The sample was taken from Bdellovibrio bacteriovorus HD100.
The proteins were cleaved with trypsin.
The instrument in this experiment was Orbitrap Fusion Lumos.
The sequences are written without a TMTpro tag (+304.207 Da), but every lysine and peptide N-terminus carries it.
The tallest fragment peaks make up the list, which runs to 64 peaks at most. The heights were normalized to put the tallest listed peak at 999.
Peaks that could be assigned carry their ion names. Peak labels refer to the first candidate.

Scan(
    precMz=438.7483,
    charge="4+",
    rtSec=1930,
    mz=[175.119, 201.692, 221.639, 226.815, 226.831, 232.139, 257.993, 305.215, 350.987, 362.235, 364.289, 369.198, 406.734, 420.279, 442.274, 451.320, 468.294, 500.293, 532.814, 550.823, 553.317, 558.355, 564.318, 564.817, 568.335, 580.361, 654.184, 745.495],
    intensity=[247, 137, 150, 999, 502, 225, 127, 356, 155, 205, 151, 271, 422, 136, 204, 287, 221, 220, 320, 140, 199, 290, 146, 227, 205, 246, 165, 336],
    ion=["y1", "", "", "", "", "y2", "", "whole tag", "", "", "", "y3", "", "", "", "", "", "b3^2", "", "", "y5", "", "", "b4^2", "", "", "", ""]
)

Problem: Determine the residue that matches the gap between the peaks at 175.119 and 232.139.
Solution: The observed gap, 57.020, agrees with the residue mass of glycine (G), 57.021.

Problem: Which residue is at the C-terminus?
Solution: It is arginine (R).

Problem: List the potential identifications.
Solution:
1. M[Oxidation]KDEAIAHGR [0.99]